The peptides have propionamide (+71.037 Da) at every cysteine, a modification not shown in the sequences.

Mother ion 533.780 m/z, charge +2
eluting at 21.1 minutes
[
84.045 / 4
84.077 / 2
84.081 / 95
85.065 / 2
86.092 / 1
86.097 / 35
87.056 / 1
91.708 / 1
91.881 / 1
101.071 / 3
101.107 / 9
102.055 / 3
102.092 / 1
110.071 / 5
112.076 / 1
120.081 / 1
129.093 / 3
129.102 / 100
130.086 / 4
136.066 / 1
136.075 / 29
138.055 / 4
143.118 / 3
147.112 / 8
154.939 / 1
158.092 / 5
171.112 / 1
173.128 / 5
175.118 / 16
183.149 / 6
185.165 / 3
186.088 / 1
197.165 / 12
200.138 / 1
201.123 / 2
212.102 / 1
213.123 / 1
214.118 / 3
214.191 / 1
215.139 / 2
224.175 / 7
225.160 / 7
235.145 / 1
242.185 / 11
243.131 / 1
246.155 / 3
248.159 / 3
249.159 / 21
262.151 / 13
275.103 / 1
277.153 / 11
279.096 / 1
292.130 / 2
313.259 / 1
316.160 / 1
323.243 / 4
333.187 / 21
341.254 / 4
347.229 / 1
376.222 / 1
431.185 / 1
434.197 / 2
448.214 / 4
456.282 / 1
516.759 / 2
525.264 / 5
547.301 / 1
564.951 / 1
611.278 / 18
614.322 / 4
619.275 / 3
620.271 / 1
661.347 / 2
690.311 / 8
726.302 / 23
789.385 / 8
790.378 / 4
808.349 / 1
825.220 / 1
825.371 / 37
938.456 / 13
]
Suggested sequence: KLVDYDSAR [99%]
Calculated monoisotopic mass: 1065.5455 Da
Share of listed intensity explained: 56%
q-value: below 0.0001
Residues the ladder does not order: none
Annotation:
- 175.12: y1 +R
- 246.16: y2 +A
- 333.19: y3 +S
- 448.21: y4 +D
- 611.28: y5 +Y
- 726.30: y6 +D
- 825.37: y7 +V
- 938.46: y8 +L
- 242.19: b2 +KL
- 341.25: b3 +V
- 456.28: b4 +D
- 158.09: y1-17
- 316.16: y3-17
- 431.19: y4-17
- 808.35: y7-17
- 224.18: b2-18
- 225.16: b2-17
- 323.24: b3-18
- 101.11: a1
- 214.19: a2
- 313.26: a3
- 525.26: p-17(2+)
- 279.10: int(DY)
- 84.08: imm K-17
- 86.10: imm L/I
- 136.08: imm Y

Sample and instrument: The sample is from Homo sapiens. Experimental condition: material: brain tissue, Brodmann area 39; extract: sarkosyl-insoluble fraction; clinical group: corticobasal degeneration. Digestion protease: trypsin. The instrument was Q Exactive HF, and the fragmentation method was HCD.